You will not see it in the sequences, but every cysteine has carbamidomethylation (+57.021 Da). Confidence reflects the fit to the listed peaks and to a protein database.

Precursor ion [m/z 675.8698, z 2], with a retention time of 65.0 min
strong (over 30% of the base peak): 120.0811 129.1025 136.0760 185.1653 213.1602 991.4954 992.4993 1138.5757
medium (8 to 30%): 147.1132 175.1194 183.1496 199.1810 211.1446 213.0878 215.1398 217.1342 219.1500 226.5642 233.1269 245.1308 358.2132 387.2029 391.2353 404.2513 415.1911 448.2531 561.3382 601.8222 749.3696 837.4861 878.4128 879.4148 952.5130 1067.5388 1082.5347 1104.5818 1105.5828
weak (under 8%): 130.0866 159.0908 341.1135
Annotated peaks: imm(Y) (136.0760), y1 (175.1194), a2 (185.1653), b2 (213.1602), y4 (448.2531), y5 (561.3382), y7 (837.4861), y8 (952.5130), y9 (1067.5388), y10 (1138.5757)
Candidate peptides: {"LVADDYIIATTR": 0.50, "IVADDYIIATTR": 0.50}
Observed mass: 1349.725 Da

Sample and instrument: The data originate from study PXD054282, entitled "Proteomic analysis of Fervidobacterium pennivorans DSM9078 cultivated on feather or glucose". The sample originates from Fervidobacterium pennivorans DSM 9078. Sample conditions: strain: DSM 9078; genome: CP003260. Digestion of the proteins employed trypsin. Mass spectrometer used: Orbitrap Exploris 480.